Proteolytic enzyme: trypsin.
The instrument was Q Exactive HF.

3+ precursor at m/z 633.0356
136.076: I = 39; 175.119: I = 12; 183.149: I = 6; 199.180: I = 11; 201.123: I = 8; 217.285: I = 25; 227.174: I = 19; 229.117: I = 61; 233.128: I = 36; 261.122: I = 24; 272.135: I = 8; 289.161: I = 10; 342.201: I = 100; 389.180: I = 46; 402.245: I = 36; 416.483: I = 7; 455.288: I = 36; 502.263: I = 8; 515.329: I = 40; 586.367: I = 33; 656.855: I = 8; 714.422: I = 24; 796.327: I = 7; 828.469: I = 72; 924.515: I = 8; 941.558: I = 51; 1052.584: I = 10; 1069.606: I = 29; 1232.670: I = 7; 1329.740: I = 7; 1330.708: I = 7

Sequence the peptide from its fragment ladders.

The 3+ precursor at m/z 633.0356 corresponds to a neutral mass of 1896.085 Da.

The y ladder begins at 19.018 (water plus a proton) and is read from the C-terminus:
y1 175.119: +156.101 = R
y2 289.161: +114.042 = N
y3 402.245: +113.084 = L/I
y4 515.329: +113.084 = L/I
y5 586.367: +71.038 = A
y6 714.422: +128.055 = Q
y7 828.469: +114.047 = N
y8 941.558: +113.089 = L/I
y9 1069.606: +128.048 = Q
y10 1232.670: +163.064 = Y
y11 1329.740: +97.070 = P
Final y -> MH+: 567.35 = an unassigned stretch

Series: b; read from: N-terminus; start: a proton (1.007):
b2 229.117: +228.110 = tentatively D + L/I, or E + V, or M + P, order unknown
b3 342.201: +113.084 = L/I
b4 455.288: +113.087 = L/I

The complement of y 1329.740 lies 113.07 from b 455.288: L/I

Result: (228.110 Da)LLLPYQLNQALLNR, incomplete where a mass is shown. Leu and Ile weigh the same, so both are written L.

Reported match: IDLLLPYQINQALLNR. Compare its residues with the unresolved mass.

228.110 Da is ID, whose residues add up to 228.111.
Its calculated mass is 1896.083 Da, and the precursor gives 1896.085.

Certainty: firm, 99%
Assignments: y1 (175.119), y2 (289.161), y3 (402.245), y4 (515.329), y5 (586.367), y6 (714.422), y7 (828.469), y8 (941.558), y9 (1069.606), y10 (1232.670), y11 (1329.740), b2 (229.117), b3 (342.201), b4 (455.288), y2-NH3 (272.135), y8-NH3 (924.515), y11-NH3++ (656.855), b9-NH3 (1052.584), a2 (201.123), int. LL-CO (199.180), int. LL (227.174), int. PY-CO (233.128), int. PY (261.122), int. PYQ (389.180), int. LPYQ (502.263), imm Y (136.076)